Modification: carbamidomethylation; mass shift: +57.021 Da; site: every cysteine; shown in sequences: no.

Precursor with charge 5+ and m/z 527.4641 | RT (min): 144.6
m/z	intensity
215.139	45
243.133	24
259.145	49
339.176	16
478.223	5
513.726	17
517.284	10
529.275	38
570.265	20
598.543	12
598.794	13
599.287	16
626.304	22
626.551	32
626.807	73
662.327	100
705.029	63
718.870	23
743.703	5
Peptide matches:
1) IEYDPNRTAHIALLCYADGERR	highly likely
Matched intensity: 75%
From protein: Large ribosomal subunit protein uL2 (rplB, Q88QN2)
Protein positions: 82-103
Organism: Pseudomonas putida
Neutral mass: 2632.284 Da
Annotated peaks: 517.284 [y4], 259.145 [y4^2], 513.726 [y8^2], 570.265 [y9^2], 626.807 [y10^2], 662.327 [y11^2], 718.870 [y12^2], 705.029 [y18^3], 243.133 [b2], 599.287 [b10^2], 215.139 [a2]

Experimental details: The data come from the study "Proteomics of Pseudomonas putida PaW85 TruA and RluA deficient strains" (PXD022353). Derived from Pseudomonas putida KT2440. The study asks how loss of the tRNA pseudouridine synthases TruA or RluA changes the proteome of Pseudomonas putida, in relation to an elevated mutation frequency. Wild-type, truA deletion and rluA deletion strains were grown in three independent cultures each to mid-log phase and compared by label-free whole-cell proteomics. Conditions of this sample: strain: PaW85 (KT2440 isogenic); material: whole cells; genotype: truA deletion; medium: M9 glucose + casamino acids; time: mid-log phase. Peptides were generated by digestion with trypsin. Run on LTQ Orbitrap XL.